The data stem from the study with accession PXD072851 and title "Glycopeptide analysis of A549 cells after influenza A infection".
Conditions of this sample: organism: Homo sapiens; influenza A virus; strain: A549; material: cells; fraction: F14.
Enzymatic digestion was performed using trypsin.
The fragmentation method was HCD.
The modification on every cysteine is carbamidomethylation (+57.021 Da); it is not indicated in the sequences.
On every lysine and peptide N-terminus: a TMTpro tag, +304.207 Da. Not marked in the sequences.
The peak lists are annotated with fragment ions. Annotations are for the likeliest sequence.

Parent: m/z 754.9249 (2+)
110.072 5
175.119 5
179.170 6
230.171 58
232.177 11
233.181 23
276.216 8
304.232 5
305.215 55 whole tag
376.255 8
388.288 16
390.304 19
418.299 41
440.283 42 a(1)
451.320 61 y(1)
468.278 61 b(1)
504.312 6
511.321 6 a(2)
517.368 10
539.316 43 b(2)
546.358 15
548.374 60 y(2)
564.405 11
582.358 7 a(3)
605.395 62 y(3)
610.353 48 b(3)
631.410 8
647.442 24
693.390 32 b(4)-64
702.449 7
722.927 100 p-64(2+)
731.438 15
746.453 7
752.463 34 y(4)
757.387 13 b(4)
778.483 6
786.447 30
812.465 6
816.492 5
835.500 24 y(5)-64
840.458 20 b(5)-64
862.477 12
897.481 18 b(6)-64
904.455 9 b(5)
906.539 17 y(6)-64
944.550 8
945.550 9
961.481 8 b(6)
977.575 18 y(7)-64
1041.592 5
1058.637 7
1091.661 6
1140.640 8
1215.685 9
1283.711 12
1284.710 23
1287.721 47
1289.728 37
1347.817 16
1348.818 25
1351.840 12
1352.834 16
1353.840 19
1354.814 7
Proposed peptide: YAAM[+15.9949]FGPK
Confidence in the match: 99%
Modified residues: oxidation on M4
Chemical formula: C58[13C]14H111N11[15N]4O17S
Theoretical neutral mass: 1507.8354 Da
Error: -0.1 ppm
Cleavages seen: 7 of 7
Source protein: Cysteine-rich protein 1 (CRIP1, P50238)
Position in protein: 57-64
Organism: Homo sapiens
Specificity: one end was not made by the enzyme
Residues whose order the peaks leave open: none